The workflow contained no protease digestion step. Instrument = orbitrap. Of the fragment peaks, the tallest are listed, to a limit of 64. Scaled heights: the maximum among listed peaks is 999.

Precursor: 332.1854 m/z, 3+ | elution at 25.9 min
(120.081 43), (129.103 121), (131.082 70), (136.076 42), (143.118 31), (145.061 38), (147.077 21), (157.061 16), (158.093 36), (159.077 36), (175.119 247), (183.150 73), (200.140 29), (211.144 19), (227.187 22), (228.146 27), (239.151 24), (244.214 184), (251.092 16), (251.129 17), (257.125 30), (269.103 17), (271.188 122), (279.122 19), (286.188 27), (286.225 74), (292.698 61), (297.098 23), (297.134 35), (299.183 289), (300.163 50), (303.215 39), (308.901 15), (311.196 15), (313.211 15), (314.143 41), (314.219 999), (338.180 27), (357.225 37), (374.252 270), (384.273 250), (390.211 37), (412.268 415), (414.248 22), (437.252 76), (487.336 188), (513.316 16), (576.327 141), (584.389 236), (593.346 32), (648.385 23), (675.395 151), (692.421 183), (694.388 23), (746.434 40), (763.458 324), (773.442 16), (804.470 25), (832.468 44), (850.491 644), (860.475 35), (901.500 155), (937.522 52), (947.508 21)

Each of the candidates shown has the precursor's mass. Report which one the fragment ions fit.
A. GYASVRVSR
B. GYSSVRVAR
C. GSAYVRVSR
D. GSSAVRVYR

Choose D, GSSAVRVYR.

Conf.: firm
Fragment matches: 850.491 -> y7 | 763.458 -> y6 | 175.119 -> y1 | 692.421 -> y5 | 675.395 -> y5-NH3 | 576.327 -> y4-NH3 | 437.252 -> y3 | 937.522 -> y8 | 136.076 -> imm. Y | 746.434 -> y6-NH3 | 145.061 -> b2 | 158.093 -> y1-NH3 | 593.346 -> y4 | 338.180 -> y2 | 414.248 -> int SAVR
Apparently also in the isolation window: RAAIPIAKR (3+), giving 228.146 -> b2 | 299.183 -> b3 | 303.215 -> y2 | 374.252 -> y3 | 412.268 -> b4 | 487.336 -> y4 | 584.389 -> y5